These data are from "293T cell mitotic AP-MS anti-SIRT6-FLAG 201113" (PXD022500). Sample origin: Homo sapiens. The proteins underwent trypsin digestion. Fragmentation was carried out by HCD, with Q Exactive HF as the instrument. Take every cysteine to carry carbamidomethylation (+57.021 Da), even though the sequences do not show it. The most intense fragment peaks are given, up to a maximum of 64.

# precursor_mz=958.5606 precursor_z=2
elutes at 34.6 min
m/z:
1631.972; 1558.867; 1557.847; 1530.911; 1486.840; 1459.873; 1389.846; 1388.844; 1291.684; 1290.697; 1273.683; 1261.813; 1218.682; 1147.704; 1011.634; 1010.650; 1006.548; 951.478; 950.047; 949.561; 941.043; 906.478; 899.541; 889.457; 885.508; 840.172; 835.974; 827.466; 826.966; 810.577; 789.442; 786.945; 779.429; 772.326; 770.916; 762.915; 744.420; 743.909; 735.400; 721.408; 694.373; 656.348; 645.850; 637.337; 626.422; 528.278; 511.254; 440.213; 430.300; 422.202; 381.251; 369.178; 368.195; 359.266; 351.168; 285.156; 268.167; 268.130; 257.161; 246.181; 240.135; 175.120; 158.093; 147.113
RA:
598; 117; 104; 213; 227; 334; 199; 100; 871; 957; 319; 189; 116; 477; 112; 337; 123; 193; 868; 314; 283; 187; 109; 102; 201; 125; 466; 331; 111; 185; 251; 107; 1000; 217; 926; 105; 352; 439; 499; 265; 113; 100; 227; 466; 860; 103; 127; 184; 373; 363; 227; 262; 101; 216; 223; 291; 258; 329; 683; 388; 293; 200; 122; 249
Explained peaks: -
Proposed peptide: unassigned
Measured neutral mass: 1915.107 Da